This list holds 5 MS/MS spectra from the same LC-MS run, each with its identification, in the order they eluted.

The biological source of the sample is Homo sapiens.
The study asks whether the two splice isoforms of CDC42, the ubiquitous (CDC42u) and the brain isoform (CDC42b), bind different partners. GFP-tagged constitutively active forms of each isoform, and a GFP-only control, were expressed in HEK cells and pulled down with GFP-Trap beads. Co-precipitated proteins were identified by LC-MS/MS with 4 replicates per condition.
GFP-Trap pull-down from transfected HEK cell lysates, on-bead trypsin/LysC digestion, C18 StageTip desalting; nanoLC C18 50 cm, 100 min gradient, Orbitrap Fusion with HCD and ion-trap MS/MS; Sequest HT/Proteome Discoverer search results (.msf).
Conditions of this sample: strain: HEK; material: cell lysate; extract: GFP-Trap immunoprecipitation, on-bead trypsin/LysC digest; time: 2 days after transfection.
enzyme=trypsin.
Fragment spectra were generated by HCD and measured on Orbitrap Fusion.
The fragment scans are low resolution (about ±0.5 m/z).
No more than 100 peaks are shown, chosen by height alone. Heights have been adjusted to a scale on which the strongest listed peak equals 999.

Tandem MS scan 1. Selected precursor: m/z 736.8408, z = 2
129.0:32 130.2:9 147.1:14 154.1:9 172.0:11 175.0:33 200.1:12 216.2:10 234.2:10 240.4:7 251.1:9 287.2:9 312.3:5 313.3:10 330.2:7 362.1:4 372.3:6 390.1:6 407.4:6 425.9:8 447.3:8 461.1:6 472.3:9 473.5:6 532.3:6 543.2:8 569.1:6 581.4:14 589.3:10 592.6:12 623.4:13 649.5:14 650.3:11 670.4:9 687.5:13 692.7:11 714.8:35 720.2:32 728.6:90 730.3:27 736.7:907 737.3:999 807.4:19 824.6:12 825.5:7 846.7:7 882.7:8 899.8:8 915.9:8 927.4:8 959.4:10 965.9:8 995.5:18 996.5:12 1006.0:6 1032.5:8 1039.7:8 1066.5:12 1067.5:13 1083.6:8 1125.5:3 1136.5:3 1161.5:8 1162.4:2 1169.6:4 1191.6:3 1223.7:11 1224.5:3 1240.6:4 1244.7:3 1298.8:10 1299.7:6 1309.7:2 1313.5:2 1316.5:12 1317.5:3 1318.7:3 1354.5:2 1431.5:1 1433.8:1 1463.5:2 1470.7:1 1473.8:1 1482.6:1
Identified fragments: 824.6 (y7); 1083.6 (y10); 390.1 (b4); 461.1 (b5); 313.3 (y2-H2O); 472.3 (y4-NH3); 807.4 (y7-NH3); 995.5 (y9-NH3); 1066.5 (y10-NH3); 372.3 (b4-H2O); 1125.5 (b12-NH3); 147.1 (a2); 234.2 (a3); 362.1 (a4); 825.5 (y7 isotope); 996.5 (y9-NH3 isotope)
Candidate sequences:
1) CASQAGMTAYGTRR | 90%

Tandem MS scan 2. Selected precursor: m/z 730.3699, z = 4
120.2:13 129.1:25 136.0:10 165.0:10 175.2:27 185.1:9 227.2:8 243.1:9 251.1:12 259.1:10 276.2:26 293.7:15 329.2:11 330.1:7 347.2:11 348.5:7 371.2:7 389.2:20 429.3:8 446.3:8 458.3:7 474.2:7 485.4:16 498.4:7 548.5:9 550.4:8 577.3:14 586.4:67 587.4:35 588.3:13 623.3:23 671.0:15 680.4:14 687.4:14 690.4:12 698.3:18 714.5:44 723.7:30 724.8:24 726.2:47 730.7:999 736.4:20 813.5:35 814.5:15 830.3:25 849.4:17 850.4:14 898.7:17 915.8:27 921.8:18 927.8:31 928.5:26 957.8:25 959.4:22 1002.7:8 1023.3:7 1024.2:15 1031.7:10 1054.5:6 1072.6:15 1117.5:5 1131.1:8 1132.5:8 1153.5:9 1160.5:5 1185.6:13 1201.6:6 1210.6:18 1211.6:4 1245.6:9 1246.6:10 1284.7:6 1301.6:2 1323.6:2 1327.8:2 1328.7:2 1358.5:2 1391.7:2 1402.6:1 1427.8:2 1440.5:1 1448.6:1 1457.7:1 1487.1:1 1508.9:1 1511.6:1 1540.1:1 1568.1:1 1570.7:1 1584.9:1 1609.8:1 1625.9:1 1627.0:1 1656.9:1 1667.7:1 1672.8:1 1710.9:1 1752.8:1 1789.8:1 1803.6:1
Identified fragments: 915.8 (y8); 458.3 (y8++); 1391.7 (y12); 1625.9 (y14); 813.5 (y14++); 921.8 (y16++); 1023.3 (y18++); 1201.6 (y21++); 276.2 (b2); 389.2 (b3); 830.3 (b14++); 1002.7 (b17++); 1358.5 (b23++); 129.1 (y1-H2O); 371.2 (b3-H2O); 726.2 (parent-H2O++++); 120.2 (imm. F); 1627.0 (y14 isotope)
Candidate sequences:
1) KFIQENIFGICPHMTEDNKDLIQGK | 90%

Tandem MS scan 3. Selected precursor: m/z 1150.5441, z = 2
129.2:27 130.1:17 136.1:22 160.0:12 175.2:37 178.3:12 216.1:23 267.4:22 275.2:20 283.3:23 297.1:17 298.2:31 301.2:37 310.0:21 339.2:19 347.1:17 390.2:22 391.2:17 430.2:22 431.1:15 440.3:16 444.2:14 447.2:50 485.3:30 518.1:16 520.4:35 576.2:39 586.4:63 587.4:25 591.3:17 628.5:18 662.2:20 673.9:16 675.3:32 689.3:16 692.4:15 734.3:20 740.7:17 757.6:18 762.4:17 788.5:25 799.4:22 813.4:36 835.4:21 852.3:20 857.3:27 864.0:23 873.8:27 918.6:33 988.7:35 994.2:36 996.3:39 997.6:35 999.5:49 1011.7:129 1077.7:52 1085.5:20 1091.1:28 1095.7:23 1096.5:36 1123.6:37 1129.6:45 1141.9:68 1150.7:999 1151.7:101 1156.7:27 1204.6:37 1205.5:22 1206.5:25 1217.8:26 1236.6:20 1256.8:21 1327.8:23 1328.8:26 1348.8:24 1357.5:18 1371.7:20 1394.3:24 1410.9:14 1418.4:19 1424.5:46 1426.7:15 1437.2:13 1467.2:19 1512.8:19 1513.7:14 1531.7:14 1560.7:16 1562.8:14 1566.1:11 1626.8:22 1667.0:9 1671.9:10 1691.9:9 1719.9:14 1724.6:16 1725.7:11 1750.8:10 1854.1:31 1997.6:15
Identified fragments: 310.0 (y2); 447.2 (y3); 576.2 (y4); 675.3 (y5); 788.5 (y6); 1204.6 (y10); 1011.7 (y18++); 1096.5 (b10); 1512.8 (b14); 1724.6 (b16); 1077.7 (b19++); 129.2 (y1-H2O); 430.2 (y3-NH3); 1141.9 (parent-H2O++); 1205.5 (y10 isotope); 1513.7 (b14 isotope); 1725.7 (b16 isotope)
Candidate sequences:
1) YDVGGGERFDSLTDLVEHYK | 90%

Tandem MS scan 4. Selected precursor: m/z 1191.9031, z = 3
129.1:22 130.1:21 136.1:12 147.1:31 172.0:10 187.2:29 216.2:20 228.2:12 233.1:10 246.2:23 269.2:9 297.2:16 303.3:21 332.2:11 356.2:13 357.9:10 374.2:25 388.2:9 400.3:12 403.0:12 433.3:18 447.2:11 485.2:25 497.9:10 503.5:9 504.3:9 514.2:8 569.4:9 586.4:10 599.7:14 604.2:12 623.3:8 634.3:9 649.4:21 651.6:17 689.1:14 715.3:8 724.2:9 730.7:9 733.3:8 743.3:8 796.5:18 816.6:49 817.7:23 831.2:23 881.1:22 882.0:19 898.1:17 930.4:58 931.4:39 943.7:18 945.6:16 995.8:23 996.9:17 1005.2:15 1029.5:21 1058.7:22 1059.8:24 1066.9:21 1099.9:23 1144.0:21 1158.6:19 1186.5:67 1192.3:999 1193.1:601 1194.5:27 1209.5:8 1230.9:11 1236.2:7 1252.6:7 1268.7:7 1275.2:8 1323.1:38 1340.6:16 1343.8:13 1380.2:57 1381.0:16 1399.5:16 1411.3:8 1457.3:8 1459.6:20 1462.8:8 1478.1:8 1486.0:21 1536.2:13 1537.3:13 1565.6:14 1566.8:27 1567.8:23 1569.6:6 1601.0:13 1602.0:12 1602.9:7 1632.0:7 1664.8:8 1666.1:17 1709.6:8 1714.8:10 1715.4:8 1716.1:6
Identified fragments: 147.1 (y1); 246.2 (y2); 303.3 (y3); 374.2 (y4); 816.6 (y16++); 881.1 (y17++); 945.6 (y18++); 1058.7 (y20++); 1066.9 (y30+++); 930.4 (b7); 599.7 (b11++); 1340.6 (b25++); 1536.2 (b28++); 1601.0 (b29++); 1664.8 (b31++); 1714.8 (b32++); 129.1 (y1-H2O); 228.2 (y2-H2O); 356.2 (y4-H2O); 1462.8 (b27-H2O++); 233.1 (a2); 136.1 (imm. Y); 931.4 (b7 isotope)
Candidate sequences:
1) YPDRWIVPGGGMEPEEEPGGAAVREVYEEAGVK | 90%

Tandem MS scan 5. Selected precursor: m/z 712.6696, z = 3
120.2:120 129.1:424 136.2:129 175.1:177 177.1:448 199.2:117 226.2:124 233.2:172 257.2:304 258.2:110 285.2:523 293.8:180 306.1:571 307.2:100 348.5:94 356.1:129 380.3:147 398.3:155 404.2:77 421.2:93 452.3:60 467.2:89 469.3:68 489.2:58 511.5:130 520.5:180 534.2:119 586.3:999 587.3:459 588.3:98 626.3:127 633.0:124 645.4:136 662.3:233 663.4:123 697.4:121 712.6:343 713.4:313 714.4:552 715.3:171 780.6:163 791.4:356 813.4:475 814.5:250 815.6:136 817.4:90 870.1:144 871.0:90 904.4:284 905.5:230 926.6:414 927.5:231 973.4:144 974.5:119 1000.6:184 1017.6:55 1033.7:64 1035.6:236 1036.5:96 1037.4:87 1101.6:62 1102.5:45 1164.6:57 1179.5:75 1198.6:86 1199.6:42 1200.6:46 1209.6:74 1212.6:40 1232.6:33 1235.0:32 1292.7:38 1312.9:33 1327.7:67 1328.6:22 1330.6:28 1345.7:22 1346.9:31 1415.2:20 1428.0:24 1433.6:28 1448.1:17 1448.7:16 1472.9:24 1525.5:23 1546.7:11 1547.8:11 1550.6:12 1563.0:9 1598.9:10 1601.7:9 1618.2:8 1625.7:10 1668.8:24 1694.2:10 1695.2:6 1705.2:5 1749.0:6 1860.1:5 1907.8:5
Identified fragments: 175.1 (y1); 306.1 (y2); 421.2 (y3); 534.2 (y4); 662.3 (y5); 791.4 (y6); 904.4 (y7); 1035.6 (y8); 1625.7 (y13); 813.4 (y13++); 870.1 (y14++); 926.6 (y15++); 285.2 (b2); 398.3 (b3); 626.3 (b5); 973.4 (b8); 1101.6 (b9); 1232.6 (b10); 1345.7 (b11); 404.2 (y3-NH3); 645.4 (y5-NH3); 380.3 (b3-H2O); 1327.7 (b11-H2O); 257.2 (a2); 120.2 (imm. F); 663.4 (y5 isotope); 1036.5 (y8 isotope); 1102.5 (b9 isotope)
Candidate sequences:
1) HFILDECDKMLEQLDMR | 90%